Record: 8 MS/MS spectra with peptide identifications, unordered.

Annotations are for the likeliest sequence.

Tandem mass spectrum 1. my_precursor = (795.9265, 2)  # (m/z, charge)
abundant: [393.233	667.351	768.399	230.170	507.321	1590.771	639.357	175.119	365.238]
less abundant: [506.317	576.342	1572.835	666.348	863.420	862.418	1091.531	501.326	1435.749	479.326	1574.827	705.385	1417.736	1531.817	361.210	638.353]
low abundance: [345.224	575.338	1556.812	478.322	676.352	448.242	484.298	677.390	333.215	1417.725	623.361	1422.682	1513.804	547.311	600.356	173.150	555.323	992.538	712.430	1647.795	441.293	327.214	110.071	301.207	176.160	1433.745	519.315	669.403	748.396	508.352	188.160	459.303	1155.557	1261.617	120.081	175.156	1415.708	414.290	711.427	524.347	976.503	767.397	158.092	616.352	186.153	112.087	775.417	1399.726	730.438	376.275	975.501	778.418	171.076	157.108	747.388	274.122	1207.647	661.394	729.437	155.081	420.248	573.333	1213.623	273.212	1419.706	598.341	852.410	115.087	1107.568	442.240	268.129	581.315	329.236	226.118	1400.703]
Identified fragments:
175.119  y1
501.326  y4
616.352  y5
729.437  y6
361.210  b1
448.242  b2
547.311  b3
676.352  b4
747.388  b5
862.418  b6
975.501  b7
157.108  y1-H2O
158.092  y1-NH3
484.298  y4-NH3
1213.623  y11-NH3
333.215  a1
420.248  a2
519.315  a3
112.087  R-NH3 immonium
230.170  whole tag
976.503  b7+i
Leading candidate: (tmt)-MSVEADIN(deam)GLRR - very likely, 90%
Modifications: a TMT 6/10/11-plex tag on the N-terminus and deamidation on N8 | Formula: C63[13C]4H116N19[15N]O22S | Calculated mass: 1589.8398 Da | Backbone bonds with an ion: 9 of 11 | Residues whose order the peaks leave open: G9-R11

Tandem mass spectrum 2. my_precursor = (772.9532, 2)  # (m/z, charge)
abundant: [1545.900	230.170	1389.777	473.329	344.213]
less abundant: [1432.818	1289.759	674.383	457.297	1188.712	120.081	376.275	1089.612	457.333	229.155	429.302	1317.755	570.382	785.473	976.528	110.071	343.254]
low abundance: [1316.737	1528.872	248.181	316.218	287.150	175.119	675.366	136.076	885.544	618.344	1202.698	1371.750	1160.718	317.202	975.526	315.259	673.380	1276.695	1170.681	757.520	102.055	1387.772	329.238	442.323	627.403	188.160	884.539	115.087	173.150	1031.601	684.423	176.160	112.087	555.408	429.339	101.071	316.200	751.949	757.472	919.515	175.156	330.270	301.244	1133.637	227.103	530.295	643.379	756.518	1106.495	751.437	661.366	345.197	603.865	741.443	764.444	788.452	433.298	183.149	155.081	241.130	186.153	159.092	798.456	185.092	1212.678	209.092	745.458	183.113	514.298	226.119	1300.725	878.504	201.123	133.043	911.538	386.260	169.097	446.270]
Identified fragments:
229.155  y2
514.298  y4
661.366  y5
975.526  y9
344.213  b1
457.297  b2
570.382  b3
627.403  b4
684.423  b5
785.473  b6
884.539  b7
1031.601  b8
1170.681  b9-NH3
316.218  a1
429.302  a2
757.472  a6
764.444  prec-NH3(2+)
102.055  E immonium
112.087  R-NH3 immonium
120.081  F immonium
230.170  whole tag
Leading candidate: (tmt)-NILGGTVFREPI - near certain, 99%
Modifications: a TMT 6/10/11-plex tag on the N-terminus | Formula: C68[13C]4H118N17[15N]O19 | Calculated mass: 1543.8925 Da | Backbone bonds with an ion: 9 of 11 | Residues whose order the peaks leave open: R9-E10, P11-I12

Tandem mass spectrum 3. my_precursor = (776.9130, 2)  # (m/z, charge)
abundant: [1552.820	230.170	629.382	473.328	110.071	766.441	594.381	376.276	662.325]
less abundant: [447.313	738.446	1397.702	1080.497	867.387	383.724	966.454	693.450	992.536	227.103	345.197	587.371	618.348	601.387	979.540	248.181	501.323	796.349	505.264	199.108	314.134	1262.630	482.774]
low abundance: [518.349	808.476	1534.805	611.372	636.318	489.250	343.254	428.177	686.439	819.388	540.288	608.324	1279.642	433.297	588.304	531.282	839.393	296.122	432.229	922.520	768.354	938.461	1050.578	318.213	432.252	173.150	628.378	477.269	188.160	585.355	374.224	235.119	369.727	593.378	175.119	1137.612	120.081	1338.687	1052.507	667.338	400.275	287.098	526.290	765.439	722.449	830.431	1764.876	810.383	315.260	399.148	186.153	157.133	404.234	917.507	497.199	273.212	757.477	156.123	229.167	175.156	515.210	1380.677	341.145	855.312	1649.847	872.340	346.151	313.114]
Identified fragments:
376.276  y1
473.328  y2
587.371  y3
686.439  y4
757.477  y5
917.507  y6
345.197  b1
432.229  b2
489.250  b3
636.318  b4
796.349  b5
867.387  b6
966.454  b7
1080.497  b8
404.234  a2
608.324  a4
768.354  a5
839.393  a6
938.461  a7
1052.507  a8
1552.820  prec
120.081  F immonium
230.170  whole tag
Leading candidate: (tmt)-DSGFC(cam)AVNPK(tmt) - near certain, 99%
Modifications: a TMT 6/10/11-plex tag on the N-terminus, carbamidomethylation on C5 and a TMT 6/10/11-plex tag on K10 | Formula: C62[13C]8H111N15[15N]2O20S | Calculated mass: 1551.8121 Da | Backbone bonds with an ion: 9 of 9 | Residues whose order the peaks leave open: none

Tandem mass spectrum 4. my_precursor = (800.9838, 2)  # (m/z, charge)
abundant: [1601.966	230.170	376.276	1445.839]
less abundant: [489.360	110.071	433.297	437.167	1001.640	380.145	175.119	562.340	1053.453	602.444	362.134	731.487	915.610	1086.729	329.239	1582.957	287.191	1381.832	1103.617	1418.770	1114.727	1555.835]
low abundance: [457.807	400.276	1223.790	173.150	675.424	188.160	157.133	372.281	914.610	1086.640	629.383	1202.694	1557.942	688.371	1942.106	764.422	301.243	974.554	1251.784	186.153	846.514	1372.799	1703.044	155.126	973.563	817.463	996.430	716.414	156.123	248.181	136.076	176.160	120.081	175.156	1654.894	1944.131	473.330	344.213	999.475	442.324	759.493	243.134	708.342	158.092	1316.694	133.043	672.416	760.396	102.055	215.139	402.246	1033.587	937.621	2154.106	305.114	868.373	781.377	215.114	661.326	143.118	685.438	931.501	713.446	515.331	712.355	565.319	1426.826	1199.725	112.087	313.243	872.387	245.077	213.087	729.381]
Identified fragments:
175.119  y1
402.246  y4
515.331  y5
685.438  y7
287.191  b1
400.276  b2
629.383  b4
716.414  b5
817.463  b6
973.563  b8
1086.640  b9
1199.725  b10
158.092  y1-NH3
215.114  y2-NH3
372.281  a2
473.330  a3
112.087  R-NH3 immonium
230.170  whole tag
Leading candidate: (tmt)-GLTQSTVGIIGLGR - very likely, 90%
Modifications: a TMT 6/10/11-plex tag on the N-terminus | Formula: C67[13C]4H126N19[15N]O21 | Calculated mass: 1599.9511 Da | Backbone bonds with an ion: 10 of 13 | Residues whose order the peaks leave open: T3-Q4, G11-G13

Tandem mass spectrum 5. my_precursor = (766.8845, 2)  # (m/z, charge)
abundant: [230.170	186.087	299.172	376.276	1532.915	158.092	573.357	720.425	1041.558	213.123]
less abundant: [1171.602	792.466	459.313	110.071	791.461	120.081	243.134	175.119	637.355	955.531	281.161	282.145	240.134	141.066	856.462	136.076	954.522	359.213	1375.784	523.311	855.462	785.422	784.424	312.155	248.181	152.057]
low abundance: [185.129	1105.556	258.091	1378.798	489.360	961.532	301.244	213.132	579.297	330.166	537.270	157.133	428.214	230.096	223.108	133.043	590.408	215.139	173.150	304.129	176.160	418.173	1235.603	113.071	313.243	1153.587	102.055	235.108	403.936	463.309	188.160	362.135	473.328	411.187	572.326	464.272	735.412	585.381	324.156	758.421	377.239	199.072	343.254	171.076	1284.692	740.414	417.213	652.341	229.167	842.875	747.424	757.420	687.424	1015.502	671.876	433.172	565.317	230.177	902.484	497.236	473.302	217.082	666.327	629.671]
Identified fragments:
376.276  y1
523.311  y2
637.355  y3
784.424  y4
855.462  y5
1105.556  y7
186.087  b2
299.172  b3
428.214  b4
459.313  y2-CH4SO
573.357  y3-CH4SO
720.425  y4-CH4SO
791.461  y5-CH4SO
954.522  y6-CH4SO
1041.558  y7-CH4SO
281.161  b3-H2O
282.145  b3-NH3
411.187  b4-NH3
497.236  b5-H2O
158.092  a2
312.155  internal LES-H2O
330.166  internal LES
102.055  E immonium
120.081  F immonium
136.076  Y immonium
230.170  whole tag
785.422  y4+i
856.462  y5+i
Leading candidate: NALESYAFNM(ox)K(tmt) - near certain, 99%
Modifications: oxidation on M10 and a TMT 6/10/11-plex tag on K11 | Formula: C65[13C]4H106N15[15N]O21S | Calculated mass: 1531.7544 Da | Backbone bonds with an ion: 8 of 10 | Residues whose order the peaks leave open: N1-A2, S5-Y6

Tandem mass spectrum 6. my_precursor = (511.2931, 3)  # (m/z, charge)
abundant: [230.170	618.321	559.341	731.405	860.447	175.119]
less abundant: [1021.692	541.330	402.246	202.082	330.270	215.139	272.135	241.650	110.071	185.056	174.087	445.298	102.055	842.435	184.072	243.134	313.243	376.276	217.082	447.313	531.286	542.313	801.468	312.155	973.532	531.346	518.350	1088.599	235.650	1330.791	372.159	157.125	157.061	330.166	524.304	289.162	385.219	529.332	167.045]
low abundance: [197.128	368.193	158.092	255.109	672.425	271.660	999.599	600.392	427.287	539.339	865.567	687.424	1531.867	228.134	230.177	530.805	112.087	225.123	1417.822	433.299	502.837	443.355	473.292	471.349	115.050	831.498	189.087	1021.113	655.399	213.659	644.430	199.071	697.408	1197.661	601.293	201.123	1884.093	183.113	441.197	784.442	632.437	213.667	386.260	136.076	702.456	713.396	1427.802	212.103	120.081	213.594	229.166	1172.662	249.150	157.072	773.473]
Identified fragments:
175.119  y1
289.162  y2
402.246  y3
531.286  y4
618.321  y5
731.405  y6
860.447  y7
973.532  y8
1330.791  y9
1417.822  y10
202.082  b2
559.341  b3
672.425  b4
801.468  b5
158.092  y1-NH3
272.135  y2-NH3
385.219  y3-NH3
601.293  y5-NH3
713.396  y6-H2O
842.435  y7-H2O
184.072  b2-H2O
185.056  b2-NH3
541.330  b3-H2O
542.313  b3-NH3
271.660  b3-NH3(2+)
655.399  b4-NH3
784.442  b5-NH3
174.087  a2
531.346  a3
644.430  a4
773.473  a5
1531.867  prec
183.113  internal IS-H2O
189.087  internal SE-CO
199.071  internal SE-H2O
201.123  internal IS
215.139  internal IE-CO
217.082  internal SE
225.123  internal IE-H2O
228.134  internal LN
243.134  internal IE
312.155  internal EIS-H2O
330.166  internal EIS
427.287  internal SK(tmt)-H2O
443.355  internal K(tmt)I-CO
445.298  internal SK(tmt)
471.349  internal K(tmt)I
600.392  internal K(tmt)IE
687.424  internal SK(tmt)IE
102.055  E immonium
112.087  R-NH3 immonium
230.170  whole tag
Leading candidate: NSK(tmt)IEISELNR - near certain, 99%
Modifications: a TMT 6/10/11-plex tag on K3 | Formula: C62[13C]4H115N18[15N]O22 | Calculated mass: 1530.8569 Da | Backbone bonds with an ion: 10 of 10 | Residues whose order the peaks leave open: none

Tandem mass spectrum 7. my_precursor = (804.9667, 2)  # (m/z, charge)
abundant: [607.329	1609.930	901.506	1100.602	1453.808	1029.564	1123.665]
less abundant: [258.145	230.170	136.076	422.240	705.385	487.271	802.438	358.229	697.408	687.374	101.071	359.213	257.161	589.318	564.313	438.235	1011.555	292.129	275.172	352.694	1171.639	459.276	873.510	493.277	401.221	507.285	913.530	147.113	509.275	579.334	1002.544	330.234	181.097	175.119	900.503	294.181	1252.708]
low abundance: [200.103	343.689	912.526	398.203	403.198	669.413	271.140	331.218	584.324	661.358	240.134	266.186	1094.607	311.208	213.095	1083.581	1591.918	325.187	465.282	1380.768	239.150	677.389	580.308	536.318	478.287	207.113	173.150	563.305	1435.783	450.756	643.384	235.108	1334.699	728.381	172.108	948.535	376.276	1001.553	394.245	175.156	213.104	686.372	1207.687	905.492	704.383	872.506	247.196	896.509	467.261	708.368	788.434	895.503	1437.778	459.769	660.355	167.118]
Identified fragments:
175.119  y1
643.384  y5
912.526  y8
358.229  b1
487.271  b2
584.324  b3
697.408  b4
895.503  b6
1094.607  b8
1207.687  b9
948.535  b7-H2O
330.234  a1
459.276  a2
669.413  a4
101.071  Q immonium
230.170  whole tag
896.509  b6+i
Leading candidate: (tmt)-QEPIPTAQLVQR - very likely, 85%
Modifications: a TMT 6/10/11-plex tag on the N-terminus | Formula: C68[13C]4H122N19[15N]O21 | Calculated mass: 1607.9198 Da | Backbone bonds with an ion: 9 of 11 | Residues whose order the peaks leave open: P5-T6, V10-Q11

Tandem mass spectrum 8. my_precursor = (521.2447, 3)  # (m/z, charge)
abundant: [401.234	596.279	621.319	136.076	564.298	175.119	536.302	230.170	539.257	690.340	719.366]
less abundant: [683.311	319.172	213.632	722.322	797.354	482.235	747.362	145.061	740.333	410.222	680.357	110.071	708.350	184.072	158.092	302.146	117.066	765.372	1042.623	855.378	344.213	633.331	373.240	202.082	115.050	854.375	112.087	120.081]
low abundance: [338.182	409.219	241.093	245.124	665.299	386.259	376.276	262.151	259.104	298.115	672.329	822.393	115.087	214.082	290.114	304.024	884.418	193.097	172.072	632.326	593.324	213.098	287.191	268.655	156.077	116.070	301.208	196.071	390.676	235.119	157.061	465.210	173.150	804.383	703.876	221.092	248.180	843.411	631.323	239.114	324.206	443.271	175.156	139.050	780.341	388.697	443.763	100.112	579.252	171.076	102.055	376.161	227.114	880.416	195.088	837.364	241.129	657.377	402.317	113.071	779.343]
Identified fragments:
175.119  y1
262.151  y2
319.172  y3
482.235  y4
539.257  y5
596.279  y6
683.311  y7
740.333  y8
797.354  y9
854.375  y10
287.191  b1
344.213  b2
401.234  b3
564.298  b4
621.319  b5
708.350  b6
765.372  b7
822.393  b8
158.092  y1-NH3
245.124  y2-NH3
302.146  y3-NH3
465.210  y4-NH3
579.252  y6-NH3
665.299  y7-H2O
722.322  y8-H2O
779.343  y9-H2O
690.340  b6-H2O
747.362  b7-H2O
804.383  b8-H2O
373.240  a3
536.302  a4
593.324  a5
680.357  a6
115.050  internal GG
117.066  internal GS-CO
145.061  internal GS
172.072  internal GGG
184.072  internal GSG-H2O
193.097  internal GY-CO
202.082  internal GSG
221.092  internal GY
259.104  internal GSGG
112.087  R-NH3 immonium
136.076  Y immonium
230.170  whole tag
Leading candidate: (tmt)-GGGYGSGGGSGGYGSR - near certain, 99%
Modifications: a TMT 6/10/11-plex tag on the N-terminus | Formula: C61[13C]4H97N20[15N]O24 | Calculated mass: 1560.7120 Da | Backbone bonds with an ion: 15 of 15 | Residues whose order the peaks leave open: none

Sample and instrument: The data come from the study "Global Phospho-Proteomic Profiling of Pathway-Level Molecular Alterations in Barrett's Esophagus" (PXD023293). The sample comes from Homo sapiens. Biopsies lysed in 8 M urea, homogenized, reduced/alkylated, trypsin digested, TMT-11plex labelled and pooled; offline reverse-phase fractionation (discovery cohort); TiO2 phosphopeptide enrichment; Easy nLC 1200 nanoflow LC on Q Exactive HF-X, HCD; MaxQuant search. Cleaved with trypsin. The peptides were measured on Q Exactive HF-X. Fragments with a clear isotope pattern were recalculated as singly charged ions.